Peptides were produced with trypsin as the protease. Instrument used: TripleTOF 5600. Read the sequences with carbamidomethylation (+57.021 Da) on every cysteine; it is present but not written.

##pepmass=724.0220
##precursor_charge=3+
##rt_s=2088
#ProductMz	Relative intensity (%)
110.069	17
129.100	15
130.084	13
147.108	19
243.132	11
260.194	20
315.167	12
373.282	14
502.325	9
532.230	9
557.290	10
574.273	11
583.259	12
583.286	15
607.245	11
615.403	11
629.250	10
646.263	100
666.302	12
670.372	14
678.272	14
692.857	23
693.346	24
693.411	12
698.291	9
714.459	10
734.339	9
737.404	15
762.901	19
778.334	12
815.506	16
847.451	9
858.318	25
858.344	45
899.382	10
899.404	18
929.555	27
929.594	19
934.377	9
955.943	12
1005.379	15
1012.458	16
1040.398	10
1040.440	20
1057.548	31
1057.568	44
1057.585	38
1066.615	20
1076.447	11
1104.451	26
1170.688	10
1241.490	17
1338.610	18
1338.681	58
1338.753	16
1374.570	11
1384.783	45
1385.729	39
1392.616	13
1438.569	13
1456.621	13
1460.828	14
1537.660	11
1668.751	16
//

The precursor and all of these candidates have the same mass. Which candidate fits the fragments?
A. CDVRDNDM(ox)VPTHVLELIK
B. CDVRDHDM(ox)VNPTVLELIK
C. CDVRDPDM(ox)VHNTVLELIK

C, that is, CDVRDPDM(ox)VHNTVLELIK.

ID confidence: almost certain, 99%
Assigned peaks: 110.069: imm H | 130.084: y1-NH3 | 260.194: y2 | 315.167: internal NTV | 373.282: y3 | 502.325: y4 | 615.403: y5 | 646.263: b5 | 678.272: b11 2+ | 762.901: y13 2+ | 778.334: b13 2+ | 858.344: b7 | 899.404: b15 2+ | 929.555: y8 | 955.943: b16 2+ | 1005.379: b8 | 1066.615: y9 | 1076.447: a9 | 1104.451: b9 | 1241.490: b10 | 1438.569: b12-H2O | 1456.621: b12 | 1537.660: b13-H2O | 1668.751: b14